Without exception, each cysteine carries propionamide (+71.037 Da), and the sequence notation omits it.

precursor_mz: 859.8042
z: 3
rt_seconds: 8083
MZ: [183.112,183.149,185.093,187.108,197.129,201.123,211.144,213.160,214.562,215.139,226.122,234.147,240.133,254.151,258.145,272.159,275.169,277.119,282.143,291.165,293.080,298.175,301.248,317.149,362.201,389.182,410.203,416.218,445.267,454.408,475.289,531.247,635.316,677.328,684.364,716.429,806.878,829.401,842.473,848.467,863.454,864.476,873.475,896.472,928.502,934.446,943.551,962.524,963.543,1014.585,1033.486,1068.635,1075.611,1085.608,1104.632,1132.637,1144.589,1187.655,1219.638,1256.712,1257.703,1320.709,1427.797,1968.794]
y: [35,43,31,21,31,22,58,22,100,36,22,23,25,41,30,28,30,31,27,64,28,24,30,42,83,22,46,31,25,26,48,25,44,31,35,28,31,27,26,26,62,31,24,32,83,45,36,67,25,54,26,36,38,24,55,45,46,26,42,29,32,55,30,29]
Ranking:
1. GTLM[Dioxidation]ELGISPIITSGLVM[Oxidation]QLLAGSK (prob. 0.80)
Observed mass: 2576.391 Da
Annotated peaks:
- y(2), 234.147
- y(3), 291.165
- y(4), 362.201
- y(5), 475.289
- y(7), 716.429
- y(8), 863.454
- y(9), 962.524
- y(10), 1075.611
- y(11), 1132.637
- y(13), 1320.709
- b(3), 272.159
- b(6), 677.328
- b(9), 934.446
- b(11), 1144.589
- y(11)-CH4SO, 1068.635
- y(13)-CH4SO, 1256.712
- b(3)-H2O, 254.151
- b(8)-H2O, 829.401
- GIS-H2O internal, 240.133
- GIS internal, 258.145
- ISP internal, 298.175
- M[Oxidation]QL internal, 389.182

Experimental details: Sample conditions: method: Q Exactive HF. The protease here was trypsin. Spectra were acquired by HCD fragmentation.